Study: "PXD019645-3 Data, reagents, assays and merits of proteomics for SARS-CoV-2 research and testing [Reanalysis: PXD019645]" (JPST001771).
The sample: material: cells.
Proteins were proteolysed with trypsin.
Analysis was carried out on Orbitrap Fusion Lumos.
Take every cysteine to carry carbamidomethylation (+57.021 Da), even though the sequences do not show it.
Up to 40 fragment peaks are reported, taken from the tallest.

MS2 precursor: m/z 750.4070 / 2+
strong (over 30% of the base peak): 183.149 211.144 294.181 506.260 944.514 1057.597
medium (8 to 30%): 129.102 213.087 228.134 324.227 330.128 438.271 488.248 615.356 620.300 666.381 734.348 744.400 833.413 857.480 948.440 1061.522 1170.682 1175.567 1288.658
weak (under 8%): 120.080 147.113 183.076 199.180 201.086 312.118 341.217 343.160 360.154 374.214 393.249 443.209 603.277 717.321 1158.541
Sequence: EAEILSLEGAIAQR
ID confidence: 99%
Modified residues: none
Chemical formula: C64H110N18O23
Explained intensity: 29%
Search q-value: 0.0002
Residues the ladder does not order: E1-A2, G9-I11, A12-R14
Assignments: {"b2-H2O": 183.076, "b2": 201.086, "b3-H2O": 312.118, "b3": 330.128, "y3": 374.214, "b4": 443.209, "y6": 615.356, "y7": 744.400, "y8": 857.480, "y9": 944.514, "y10": 1057.597, "y11": 1170.682}